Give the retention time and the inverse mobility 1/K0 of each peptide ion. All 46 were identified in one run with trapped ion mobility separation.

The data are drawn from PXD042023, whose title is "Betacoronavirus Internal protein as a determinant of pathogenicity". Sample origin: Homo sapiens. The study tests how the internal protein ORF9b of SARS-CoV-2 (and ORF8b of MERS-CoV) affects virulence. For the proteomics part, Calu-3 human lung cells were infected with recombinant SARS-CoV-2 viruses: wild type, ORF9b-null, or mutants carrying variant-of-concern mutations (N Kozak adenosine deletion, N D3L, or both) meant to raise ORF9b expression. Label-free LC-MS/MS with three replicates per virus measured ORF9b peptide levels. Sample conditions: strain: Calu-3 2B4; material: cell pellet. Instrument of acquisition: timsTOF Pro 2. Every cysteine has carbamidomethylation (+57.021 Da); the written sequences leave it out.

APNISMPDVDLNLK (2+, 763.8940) RT 43.2 min; 1/K0 = 1.043
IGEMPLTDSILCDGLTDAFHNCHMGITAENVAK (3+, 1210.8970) RT 49.6 min; 1/K0 = 1.189
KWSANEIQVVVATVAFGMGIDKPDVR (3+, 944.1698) RT 53.2 min; 1/K0 = 1.168
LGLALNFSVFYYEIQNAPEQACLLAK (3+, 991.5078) RT 57.7 min; 1/K0 = 1.048
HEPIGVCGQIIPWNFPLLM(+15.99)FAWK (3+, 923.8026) RT 56.7 min; 1/K0 = 1.007
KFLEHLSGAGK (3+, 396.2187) RT 14.7 min; 1/K0 = 0.747
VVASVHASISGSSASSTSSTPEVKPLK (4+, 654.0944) RT 25.6 min; 1/K0 = 0.917
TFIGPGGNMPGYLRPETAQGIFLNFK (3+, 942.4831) RT 49.5 min; 1/K0 = 1.031
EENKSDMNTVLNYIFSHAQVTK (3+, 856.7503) RT 47.8 min; 1/K0 = 1.036
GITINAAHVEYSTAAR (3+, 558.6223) RT 27.7 min; 1/K0 = 0.860
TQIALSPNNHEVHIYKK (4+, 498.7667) RT 20.4 min; 1/K0 = 0.794
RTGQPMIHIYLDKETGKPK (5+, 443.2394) RT 20.8 min; 1/K0 = 0.778
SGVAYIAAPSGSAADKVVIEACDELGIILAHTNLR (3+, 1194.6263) RT 54.8 min; 1/K0 = 1.278
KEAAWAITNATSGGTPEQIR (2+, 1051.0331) RT 31.1 min; 1/K0 = 1.190
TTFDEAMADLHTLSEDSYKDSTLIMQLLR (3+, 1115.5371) RT 57.4 min; 1/K0 = 1.192
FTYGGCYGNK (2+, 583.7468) RT 19.0 min; 1/K0 = 0.871
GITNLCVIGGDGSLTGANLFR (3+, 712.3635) RT 48.8 min; 1/K0 = 1.000
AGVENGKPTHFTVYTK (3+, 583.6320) RT 17.9 min; 1/K0 = 0.830
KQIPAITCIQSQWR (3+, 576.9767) RT 34.5 min; 1/K0 = 0.890
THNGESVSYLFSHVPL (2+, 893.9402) RT 43.9 min; 1/K0 = 1.098
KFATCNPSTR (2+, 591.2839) RT 9.6 min; 1/K0 = 0.891
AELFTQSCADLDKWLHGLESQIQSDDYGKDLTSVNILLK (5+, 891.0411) RT 55.1 min; 1/K0 = 1.062
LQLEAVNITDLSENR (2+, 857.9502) RT 42.9 min; 1/K0 = 1.089
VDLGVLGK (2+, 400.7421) RT 31.7 min; 1/K0 = 0.758
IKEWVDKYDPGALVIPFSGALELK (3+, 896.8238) RT 49.9 min; 1/K0 = 1.020
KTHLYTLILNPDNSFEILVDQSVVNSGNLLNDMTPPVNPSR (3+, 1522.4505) RT 55.2 min; 1/K0 = 1.292
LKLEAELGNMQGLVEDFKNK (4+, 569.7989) RT 44.2 min; 1/K0 = 0.859
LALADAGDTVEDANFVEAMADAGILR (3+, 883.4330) RT 54.7 min; 1/K0 = 1.114
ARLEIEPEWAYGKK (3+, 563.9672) RT 29.6 min; 1/K0 = 0.861
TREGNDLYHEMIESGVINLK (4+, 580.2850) RT 41.6 min; 1/K0 = 0.848
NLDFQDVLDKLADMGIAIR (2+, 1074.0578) RT 57.1 min; 1/K0 = 1.235
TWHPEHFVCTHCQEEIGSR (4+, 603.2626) RT 23.7 min; 1/K0 = 0.897
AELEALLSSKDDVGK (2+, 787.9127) RT 33.8 min; 1/K0 = 1.076
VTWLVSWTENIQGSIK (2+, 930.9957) RT 50.9 min; 1/K0 = 1.162
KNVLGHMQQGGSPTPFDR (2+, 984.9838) RT 22.9 min; 1/K0 = 1.134
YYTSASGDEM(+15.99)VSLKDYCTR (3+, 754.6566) RT 27.5 min; 1/K0 = 0.976
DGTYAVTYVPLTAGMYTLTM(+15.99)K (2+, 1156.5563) RT 48.9 min; 1/K0 = 1.279
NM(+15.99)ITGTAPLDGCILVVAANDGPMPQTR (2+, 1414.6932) RT 47.0 min; 1/K0 = 1.403
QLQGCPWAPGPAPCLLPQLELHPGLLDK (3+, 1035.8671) RT 50.9 min; 1/K0 = 1.053
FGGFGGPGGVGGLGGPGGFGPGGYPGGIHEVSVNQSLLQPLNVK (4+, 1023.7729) RT 50.4 min; 1/K0 = 1.148
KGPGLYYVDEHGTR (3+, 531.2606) RT 18.7 min; 1/K0 = 0.821
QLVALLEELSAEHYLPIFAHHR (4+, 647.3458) RT 51.1 min; 1/K0 = 0.925
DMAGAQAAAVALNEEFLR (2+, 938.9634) RT 48.3 min; 1/K0 = 1.140
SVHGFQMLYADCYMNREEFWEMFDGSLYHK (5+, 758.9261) RT 50.3 min; 1/K0 = 1.003
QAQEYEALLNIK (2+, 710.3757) RT 39.3 min; 1/K0 = 1.004
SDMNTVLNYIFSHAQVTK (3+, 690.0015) RT 51.0 min; 1/K0 = 0.913